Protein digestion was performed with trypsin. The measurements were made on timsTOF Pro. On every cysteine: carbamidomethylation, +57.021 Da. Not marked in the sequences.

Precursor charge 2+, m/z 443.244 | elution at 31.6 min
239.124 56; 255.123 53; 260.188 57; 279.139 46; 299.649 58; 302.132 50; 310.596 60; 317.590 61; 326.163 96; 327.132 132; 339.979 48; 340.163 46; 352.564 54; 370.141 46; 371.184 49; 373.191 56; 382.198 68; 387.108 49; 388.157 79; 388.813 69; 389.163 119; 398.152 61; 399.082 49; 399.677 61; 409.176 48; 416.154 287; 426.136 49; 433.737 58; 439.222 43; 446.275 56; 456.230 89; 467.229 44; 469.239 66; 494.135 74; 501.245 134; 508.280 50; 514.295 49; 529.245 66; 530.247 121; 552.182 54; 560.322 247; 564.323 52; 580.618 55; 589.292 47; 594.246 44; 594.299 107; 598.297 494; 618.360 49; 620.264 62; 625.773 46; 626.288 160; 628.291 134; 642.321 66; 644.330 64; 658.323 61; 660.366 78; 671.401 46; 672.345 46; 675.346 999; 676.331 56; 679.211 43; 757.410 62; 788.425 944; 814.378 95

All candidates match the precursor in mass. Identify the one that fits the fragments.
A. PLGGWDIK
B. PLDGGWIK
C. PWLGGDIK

B

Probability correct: 99%
Explained peaks: DGGW internal at 416.154 | y3 at 446.275 | y5 at 560.322 | a6 at 598.297 | b6 at 626.288 | y6-17 at 658.323 | y6 at 675.346 | y7 at 788.425